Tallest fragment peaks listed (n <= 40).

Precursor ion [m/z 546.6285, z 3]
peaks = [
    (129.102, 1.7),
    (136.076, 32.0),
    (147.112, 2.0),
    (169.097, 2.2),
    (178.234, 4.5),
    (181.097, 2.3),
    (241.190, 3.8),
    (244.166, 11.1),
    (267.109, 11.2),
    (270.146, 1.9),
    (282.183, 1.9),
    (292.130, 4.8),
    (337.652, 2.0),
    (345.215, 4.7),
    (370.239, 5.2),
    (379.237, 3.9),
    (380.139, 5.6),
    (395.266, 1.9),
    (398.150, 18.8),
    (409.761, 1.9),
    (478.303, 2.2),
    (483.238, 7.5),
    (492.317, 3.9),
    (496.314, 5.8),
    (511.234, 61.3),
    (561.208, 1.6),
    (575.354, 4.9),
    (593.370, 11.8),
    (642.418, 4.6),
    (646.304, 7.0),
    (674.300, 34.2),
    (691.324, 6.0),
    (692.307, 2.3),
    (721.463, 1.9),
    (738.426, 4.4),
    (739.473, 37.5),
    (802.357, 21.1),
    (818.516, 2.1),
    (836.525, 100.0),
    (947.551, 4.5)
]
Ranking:
* HEMIYQPPALLTPK [99%]
Elemental formula: C76H120N18O20S | Share of listed intensity explained: 92% | Bonds covered: 10 of 13 | Measured neutral mass: 1636.864 Da | Order not fixed by the main ion series: H1-E2, A9-L11
Ion assignments: {"129.10": "y1-H2O", "136.08": "imm(Y)", "147.11": "y1", "169.10": "internal PA", "244.17": "y2", "267.11": "b2", "282.18": "internal PAL", "292.13": "internal YQ", "337.65": "b5^2", "345.22": "y3", "370.24": "y7^2", "379.24": "internal PPAL", "380.14": "b3-H2O", "395.27": "internal PALL", "398.15": "b3", "409.76": "y8-H2O^2", "483.24": "a4", "492.32": "internal PPALL", "496.31": "internal PALLT", "511.23": "b4", "593.37": "internal PPALLT", "642.42": "y6", "646.30": "a5", "674.30": "b5", "721.46": "y7-H2O", "739.47": "y7", "802.36": "b6", "818.52": "y8-H2O", "836.53": "y8", "947.55": "y9-NH3"}

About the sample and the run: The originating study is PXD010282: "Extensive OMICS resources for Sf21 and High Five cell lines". Organisms in this study: Spodoptera frugiperda and Trichoplusia ni. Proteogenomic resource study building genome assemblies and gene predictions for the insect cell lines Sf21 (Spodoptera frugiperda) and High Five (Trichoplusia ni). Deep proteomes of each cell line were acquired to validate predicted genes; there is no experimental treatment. Experimental condition: strain: High Five; material: cells; extract: tryptic peptides, high pH reversed-phase prefractionated; method: MaxQuant Andromeda peak list, HCD FTMS. The digest was prepared with trypsin. Fragment m/z values are singly charged equivalents where a charge could be assigned, and as recorded otherwise.